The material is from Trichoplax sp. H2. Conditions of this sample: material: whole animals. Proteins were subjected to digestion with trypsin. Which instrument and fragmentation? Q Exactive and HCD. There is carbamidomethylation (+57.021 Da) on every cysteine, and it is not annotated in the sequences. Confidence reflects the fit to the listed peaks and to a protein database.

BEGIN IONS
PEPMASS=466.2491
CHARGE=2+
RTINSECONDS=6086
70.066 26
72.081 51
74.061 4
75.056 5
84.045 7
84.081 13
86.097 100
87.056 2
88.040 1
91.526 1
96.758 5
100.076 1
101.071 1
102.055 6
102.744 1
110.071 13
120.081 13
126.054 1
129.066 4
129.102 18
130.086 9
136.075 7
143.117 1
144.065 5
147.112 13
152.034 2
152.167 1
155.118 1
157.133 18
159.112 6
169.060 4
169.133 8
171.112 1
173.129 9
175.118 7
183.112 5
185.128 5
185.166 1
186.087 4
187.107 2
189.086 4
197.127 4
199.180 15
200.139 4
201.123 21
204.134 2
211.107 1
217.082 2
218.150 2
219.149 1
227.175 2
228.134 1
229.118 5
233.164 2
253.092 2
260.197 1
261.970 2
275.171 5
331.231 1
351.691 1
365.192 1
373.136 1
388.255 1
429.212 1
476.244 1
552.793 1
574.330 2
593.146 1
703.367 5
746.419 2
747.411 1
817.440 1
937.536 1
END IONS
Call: VEEWIAGK - 99%
Mods: none | Chemical formula: C43H66N10O13 | Mass error: +2.8 ppm | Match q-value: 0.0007
Interpreted peaks: y1 at 147.11 | y2 at 204.13 | y3 at 275.17 | y4 at 388.26 | y5 at 574.33 | y6 at 703.37 | b2 at 229.12 | y1-18 at 129.10 | y1-17 at 130.09 | y2-17 at 187.11 | b2-18 at 211.11 | a2 at 201.12 | internal AG-28 at 101.07 | internal AG at 129.07 | internal IA-28 at 157.13 | internal IA at 185.13 | internal EWI at 429.21 | immonium V at 72.08 | immonium E-18 at 84.05 | immonium K-17 at 84.08 | immonium L/I at 86.10 | immonium E at 102.06